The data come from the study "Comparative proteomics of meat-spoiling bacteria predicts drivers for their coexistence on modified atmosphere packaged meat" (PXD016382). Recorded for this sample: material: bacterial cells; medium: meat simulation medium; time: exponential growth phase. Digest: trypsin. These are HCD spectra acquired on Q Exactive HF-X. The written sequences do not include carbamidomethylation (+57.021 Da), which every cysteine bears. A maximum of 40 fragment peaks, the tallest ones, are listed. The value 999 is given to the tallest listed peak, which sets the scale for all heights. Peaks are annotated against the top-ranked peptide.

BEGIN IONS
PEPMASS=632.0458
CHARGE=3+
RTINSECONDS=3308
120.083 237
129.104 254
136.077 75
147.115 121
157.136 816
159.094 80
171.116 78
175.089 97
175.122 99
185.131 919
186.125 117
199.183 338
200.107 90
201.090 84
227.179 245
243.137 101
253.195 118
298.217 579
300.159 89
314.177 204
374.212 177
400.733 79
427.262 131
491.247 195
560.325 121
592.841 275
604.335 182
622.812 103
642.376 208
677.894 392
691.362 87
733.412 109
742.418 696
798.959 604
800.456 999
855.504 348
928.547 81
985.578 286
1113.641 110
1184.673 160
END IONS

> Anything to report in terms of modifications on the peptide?
Nope.

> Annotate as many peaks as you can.
800.456 = y7; 185.131 = b2; 157.136 = a2; 742.418 = y14(2+); 798.959 = y15(2+); 298.217 = b3; 677.894 = y13(2+); 855.504 = y16(2+); 199.183 = int. LL-28; 985.578 = y9; 592.841 = y11(2+); 227.179 = int. LL; 642.376 = y12(2+); 314.177 = int. LEA; 491.247 = y4; 604.335 = y5; 1184.673 = y11; 427.262 = int. LLEA; 186.125 = int. GK; 1113.641 = y10; 733.412 = y14-18(2+); 243.137 = int. LE; 175.122 = y1; 200.107 = int. AQ; 300.159 = int. EAV; 201.090 = int. EA; 928.547 = y8; 400.733 = y7(2+); 171.116 = int. AV

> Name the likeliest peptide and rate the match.
  ALLLEAVAQGKPVLGVCR	secure

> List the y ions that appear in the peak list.
y1, y4, y5, y7, y8, y9, y10, y11, y12, y13, y14, y15 and y16.